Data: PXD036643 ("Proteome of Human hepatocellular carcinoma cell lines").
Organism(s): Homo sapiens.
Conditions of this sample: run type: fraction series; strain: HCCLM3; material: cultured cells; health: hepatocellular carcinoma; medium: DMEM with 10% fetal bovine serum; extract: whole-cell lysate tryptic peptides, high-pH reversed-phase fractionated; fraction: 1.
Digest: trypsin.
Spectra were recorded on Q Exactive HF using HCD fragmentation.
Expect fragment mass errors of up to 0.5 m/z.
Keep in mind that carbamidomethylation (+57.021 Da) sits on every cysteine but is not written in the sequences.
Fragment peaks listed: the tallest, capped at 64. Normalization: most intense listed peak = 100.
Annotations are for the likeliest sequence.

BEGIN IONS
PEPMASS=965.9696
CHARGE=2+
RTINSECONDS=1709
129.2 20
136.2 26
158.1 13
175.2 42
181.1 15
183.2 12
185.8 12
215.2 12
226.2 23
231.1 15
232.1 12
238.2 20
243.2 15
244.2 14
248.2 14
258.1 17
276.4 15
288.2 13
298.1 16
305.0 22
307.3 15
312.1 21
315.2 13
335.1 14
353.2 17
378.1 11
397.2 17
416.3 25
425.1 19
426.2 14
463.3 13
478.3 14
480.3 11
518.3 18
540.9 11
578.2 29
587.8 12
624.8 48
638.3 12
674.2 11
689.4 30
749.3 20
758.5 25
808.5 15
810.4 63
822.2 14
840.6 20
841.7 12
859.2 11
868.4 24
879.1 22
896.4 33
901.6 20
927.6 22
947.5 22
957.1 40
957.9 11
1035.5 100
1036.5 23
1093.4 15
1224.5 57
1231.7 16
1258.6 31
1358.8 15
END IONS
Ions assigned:
m/z 175.2: y1 +R
m/z 288.2: y2 +L
m/z 416.3: y3 +Q
m/z 810.4: y6 +HQE
m/z 1035.5: y8 +PQ
m/z 518.3: y8++
m/z 624.8: y10++ +GR
m/z 689.4: y11++ +E
m/z 183.2: b2 +[-17.0265]-QA
m/z 312.1: b3 +E
m/z 425.1: b4 +L
m/z 896.4: b8
m/z 1258.6: b11 +PQH
m/z 758.5: b13++ +QE
m/z 879.1: b15++ +QL
m/z 158.1: y1-NH3
m/z 397.2: a4
m/z 868.4: a8
m/z 957.1: precursor-H2O++
m/z 1036.5: y8 iso1
Putative IDs: {"[-17.0265]-QAELEEGRPQHQEQLR": "99%"}
Formula: C80H127N27O29
Theoretical neutral mass: 1929.9293 Da
Precursor error: -2.4 ppm
Bond coverage: 11 of 15
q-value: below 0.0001
Species: Homo sapiens
Order not fixed by the main ion series: Q1-A2, G7-R8, P9-Q10, Q12-E13